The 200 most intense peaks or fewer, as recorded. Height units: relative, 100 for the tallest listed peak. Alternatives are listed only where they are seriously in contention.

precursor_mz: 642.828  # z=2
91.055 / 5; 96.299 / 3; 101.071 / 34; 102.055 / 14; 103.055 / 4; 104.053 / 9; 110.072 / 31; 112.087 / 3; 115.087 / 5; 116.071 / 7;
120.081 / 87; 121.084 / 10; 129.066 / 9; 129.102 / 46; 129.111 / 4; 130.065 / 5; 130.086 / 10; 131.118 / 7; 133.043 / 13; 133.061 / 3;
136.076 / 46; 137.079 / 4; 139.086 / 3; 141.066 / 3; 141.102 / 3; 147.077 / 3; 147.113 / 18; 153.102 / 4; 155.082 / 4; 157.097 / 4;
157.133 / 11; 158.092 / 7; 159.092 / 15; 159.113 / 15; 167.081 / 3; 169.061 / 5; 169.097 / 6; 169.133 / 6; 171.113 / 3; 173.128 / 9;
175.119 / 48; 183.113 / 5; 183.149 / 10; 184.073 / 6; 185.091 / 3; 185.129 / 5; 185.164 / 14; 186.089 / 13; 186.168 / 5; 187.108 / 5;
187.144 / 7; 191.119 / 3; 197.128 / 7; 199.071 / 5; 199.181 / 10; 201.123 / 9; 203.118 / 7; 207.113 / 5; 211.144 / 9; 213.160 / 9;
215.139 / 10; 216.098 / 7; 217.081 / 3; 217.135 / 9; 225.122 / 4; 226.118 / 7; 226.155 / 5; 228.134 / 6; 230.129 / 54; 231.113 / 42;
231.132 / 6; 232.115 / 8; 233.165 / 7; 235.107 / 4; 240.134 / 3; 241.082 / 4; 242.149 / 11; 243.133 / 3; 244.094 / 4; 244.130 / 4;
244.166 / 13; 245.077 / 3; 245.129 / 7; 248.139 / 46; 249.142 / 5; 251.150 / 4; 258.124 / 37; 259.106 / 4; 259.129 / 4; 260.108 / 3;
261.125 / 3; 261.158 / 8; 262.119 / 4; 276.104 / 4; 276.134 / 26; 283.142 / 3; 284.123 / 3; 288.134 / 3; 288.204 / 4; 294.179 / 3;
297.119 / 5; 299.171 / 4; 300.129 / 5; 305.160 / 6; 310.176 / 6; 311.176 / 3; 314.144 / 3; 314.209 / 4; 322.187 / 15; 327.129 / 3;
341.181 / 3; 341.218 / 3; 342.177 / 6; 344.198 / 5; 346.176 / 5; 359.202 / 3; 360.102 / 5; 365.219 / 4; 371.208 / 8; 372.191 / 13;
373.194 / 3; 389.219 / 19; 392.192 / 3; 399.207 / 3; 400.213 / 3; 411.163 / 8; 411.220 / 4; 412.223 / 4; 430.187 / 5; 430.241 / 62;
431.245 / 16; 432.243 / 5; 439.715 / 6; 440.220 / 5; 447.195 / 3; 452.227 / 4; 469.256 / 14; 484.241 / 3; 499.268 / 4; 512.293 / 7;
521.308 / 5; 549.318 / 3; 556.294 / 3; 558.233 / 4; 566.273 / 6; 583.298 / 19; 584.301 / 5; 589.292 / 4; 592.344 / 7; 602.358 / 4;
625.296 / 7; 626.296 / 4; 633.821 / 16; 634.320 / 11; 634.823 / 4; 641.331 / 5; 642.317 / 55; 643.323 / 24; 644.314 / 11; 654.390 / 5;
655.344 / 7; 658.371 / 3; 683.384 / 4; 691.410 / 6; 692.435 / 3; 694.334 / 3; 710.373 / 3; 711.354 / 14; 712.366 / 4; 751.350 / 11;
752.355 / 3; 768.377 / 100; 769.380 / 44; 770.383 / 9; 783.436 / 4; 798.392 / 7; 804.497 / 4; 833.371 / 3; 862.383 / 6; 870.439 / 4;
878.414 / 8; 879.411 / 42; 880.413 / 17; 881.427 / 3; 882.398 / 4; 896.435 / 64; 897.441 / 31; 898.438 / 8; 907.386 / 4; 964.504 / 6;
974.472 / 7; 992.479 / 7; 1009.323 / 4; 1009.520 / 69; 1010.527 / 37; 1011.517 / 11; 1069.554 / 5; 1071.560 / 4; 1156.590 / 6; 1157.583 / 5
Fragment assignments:
m/z 101.071: a1+
m/z 112.087: imm(R-NH3)
m/z 120.081: imm(F)
m/z 121.084: imm(F) M+1
m/z 158.092: y1-NH3+
m/z 175.119: y1+
m/z 233.165: internal FL-CO
m/z 242.149: internal LQ
m/z 248.139: a2+
m/z 249.142: a2+ M+1
m/z 258.124: b2-H2O+
m/z 259.106: b2-NH3+
m/z 259.129: b2-H2O+ M+1
m/z 261.158: internal FL
m/z 262.119: internal NF
m/z 276.134: b2+
m/z 299.171: internal LQG
m/z 300.129: internal GQN
m/z 305.160: y2-NH3+
m/z 314.144: internal QGQ
m/z 322.187: y2+
m/z 371.208: b3-H2O+
m/z 372.191: b3-NH3+
m/z 373.194: b3-NH3+ M+1
m/z 389.219: b3+
m/z 447.195: internal GQNF
m/z 452.227: y3-NH3+
m/z 469.256: y3+
m/z 499.268: b4-H2O+
m/z 566.273: y4-NH3+
m/z 583.298: y4+
m/z 584.301: y4+ M+1
m/z 633.821: prec-H2O++
m/z 634.320: prec-H2O++ M+1
m/z 634.823: prec-H2O++ M+2
m/z 694.334: y5-NH3+
m/z 711.354: y5+
m/z 751.350: y6-NH3+
m/z 752.355: y6-NH3+ M+1
m/z 768.377: y6+
m/z 769.380: y6+ M+1
m/z 770.383: y6+ M+2
m/z 798.392: b7-H2O+
m/z 879.411: y7-NH3+
m/z 880.413: y7-NH3+ M+1
m/z 896.435: y7+
m/z 897.441: y7+ M+1
m/z 898.438: y7+ M+2
m/z 1009.520: y8+
m/z 1010.527: y8+ M+1
m/z 1156.590: y9+
m/z 1157.583: y9+ M+1
Ranking:
#1 QFLQGQNFFR - 0.99
Chemical formula: C60H85N17O15 | Monoisotopic mass: 1283.6411 Da | Matched intensity: 46% | Source protein: Mannosidase alpha class 2C member 1 (MAN2C1, A0AC11CFF1) | Protein positions: 350-359 | Observed mass: 1283.641 Da | Order not fixed by the main ion series: none

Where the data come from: The biological source of the sample is Ovis aries. The sample: strain: hair sheep. The proteins underwent trypsin digestion. Source instrument: Q Exactive Plus.